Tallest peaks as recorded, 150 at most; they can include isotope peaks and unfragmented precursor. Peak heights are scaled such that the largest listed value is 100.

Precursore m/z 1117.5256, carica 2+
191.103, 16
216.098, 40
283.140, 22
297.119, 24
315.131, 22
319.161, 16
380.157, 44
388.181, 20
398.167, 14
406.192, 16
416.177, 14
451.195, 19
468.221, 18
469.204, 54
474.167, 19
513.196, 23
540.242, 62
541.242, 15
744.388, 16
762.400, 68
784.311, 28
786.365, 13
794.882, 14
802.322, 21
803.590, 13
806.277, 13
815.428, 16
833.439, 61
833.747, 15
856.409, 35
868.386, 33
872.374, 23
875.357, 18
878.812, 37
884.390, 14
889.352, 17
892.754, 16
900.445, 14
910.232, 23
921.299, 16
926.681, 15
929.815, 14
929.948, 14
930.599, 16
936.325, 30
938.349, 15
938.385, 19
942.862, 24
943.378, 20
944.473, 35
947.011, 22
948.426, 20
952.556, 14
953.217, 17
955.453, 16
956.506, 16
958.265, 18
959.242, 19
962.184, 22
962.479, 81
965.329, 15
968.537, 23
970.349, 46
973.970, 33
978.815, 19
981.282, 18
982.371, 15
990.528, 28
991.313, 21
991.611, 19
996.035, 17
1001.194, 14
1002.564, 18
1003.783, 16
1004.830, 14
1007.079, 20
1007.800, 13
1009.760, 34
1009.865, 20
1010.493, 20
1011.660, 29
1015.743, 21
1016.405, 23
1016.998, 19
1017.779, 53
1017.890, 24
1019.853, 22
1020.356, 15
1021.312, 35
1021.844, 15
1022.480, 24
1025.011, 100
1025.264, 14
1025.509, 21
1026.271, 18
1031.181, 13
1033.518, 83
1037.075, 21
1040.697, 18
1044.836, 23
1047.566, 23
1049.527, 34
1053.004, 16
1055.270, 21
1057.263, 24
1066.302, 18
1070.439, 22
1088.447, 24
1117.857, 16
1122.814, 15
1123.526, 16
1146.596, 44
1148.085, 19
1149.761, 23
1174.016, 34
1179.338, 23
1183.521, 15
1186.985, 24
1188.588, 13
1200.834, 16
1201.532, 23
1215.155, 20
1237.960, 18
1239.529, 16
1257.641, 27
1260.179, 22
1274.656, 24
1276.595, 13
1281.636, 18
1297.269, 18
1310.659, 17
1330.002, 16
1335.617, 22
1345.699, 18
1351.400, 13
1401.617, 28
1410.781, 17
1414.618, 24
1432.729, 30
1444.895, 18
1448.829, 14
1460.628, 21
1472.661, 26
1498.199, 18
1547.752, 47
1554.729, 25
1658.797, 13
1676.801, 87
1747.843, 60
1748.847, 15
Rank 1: EGQTAAEDSAQIAEAKVESQTA, 0.99
Mods: none | Molecular formula: C90H148N26O40 | Precursor error: +0.9 ppm | Cleavages seen: 17 of 21 | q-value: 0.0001 | Protein's organism: Toxoplasma gondii | Residues whose order the peaks leave open: G2-Q3, K16-E18, T21-A22
Assignments: 191.103: y2, 319.161: y3, 406.192: y4, 762.400: y7, 833.439: y8, 962.479: y9, 1033.518: y10, 1146.596: y11, 1274.656: y12, 1345.699: y13, 1432.729: y14, 1547.752: y15, 1676.801: y16, 1747.843: y17, 1053.004: y21^2+, 315.131: b3, 416.177: b4, 802.322: b8, 889.352: b9, 1088.447: b11, 1201.532: b12, 1401.617: b14, 1472.661: b15, 1022.480: b20^2+, 388.181: y4-H2O, 744.388: y7-H2O, 815.428: y8-H2O, 944.473: y9-H2O, 1257.641: y12-NH3, 1658.797: y16-H2O, 297.119: b3-H2O, 398.167: b4-H2O, 469.204: b5-H2O, 540.242: b6-H2O, 784.311: b8-H2O, 1070.439: b11-H2O, 541.242: b6-H2O isotope, 1748.847: y17 isotope

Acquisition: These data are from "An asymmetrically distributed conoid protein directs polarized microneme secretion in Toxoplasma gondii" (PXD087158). This one is from Toxoplasma gondii ME49. Conditions of this sample: extract: streptavidin enrichment of biotinylated proteins, in-gel tryptic digest. Digestion protease: trypsin.